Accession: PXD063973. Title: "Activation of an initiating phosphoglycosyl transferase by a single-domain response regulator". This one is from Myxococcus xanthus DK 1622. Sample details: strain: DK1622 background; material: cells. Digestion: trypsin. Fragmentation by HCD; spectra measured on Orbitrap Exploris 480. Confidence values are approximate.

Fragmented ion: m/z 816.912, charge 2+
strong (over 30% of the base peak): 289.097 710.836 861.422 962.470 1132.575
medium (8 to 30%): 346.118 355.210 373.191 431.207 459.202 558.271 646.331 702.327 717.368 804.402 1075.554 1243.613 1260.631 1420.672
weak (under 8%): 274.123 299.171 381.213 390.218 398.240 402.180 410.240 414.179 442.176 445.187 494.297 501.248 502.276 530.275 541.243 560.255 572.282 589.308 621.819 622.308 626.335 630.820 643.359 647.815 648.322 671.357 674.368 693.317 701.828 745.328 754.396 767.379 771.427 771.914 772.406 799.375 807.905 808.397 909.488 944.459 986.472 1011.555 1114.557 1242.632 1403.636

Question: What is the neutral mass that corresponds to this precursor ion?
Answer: With 1.00728 as the proton mass, (m/z − 1.00728) × 2 = 1631.809 Da.

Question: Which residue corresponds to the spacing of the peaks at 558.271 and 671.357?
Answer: Difference 113.086, in line with leucine or isoleucine (L/I) (residue mass 113.084).

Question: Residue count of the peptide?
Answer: Residue count: 16.

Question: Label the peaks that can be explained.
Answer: 355.210 (y3), 502.276 (y4), 589.308 (y5), 646.331 (y6), 717.368 (y7), 804.402 (y8), 861.422 (y9), 962.470 (y10), 1075.554 (y11), 1132.575 (y12), 1260.631 (y13), 630.820 (y13++), 1420.672 (y14), 710.836 (y14++), 767.379 (y15++), 373.191 (b3), 501.248 (b4), 558.271 (b5), 671.357 (b6), 772.406 (b7), 572.282 (y5-NH3), 944.459 (y10-H2O), 1114.557 (y12-H2O), 1242.632 (y13-H2O), 1243.613 (y13-NH3), 621.819 (y13-H2O++), 622.308 (y13-NH3++), 1403.636 (y14-NH3), 701.828 (y14-H2O++), 702.327 (y14-NH3++), 541.243 (b5-NH3), 754.396 (b7-H2O), 530.275 (a5), 643.359 (a6), 807.905 (p-H2O++), 808.397 (p-NH3++), 274.123 (internal LC(+57.02)), 289.097 (internal C(+57.02)Q), 299.171 (internal QGI), 346.118 (internal C(+57.02)QG), 402.180 (internal LC(+57.02)Q), 459.202 (internal LC(+57.02)QG)

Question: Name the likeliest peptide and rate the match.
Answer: VLC(+57.02)QGITGSAGSFHAK
Posterior probability: 99%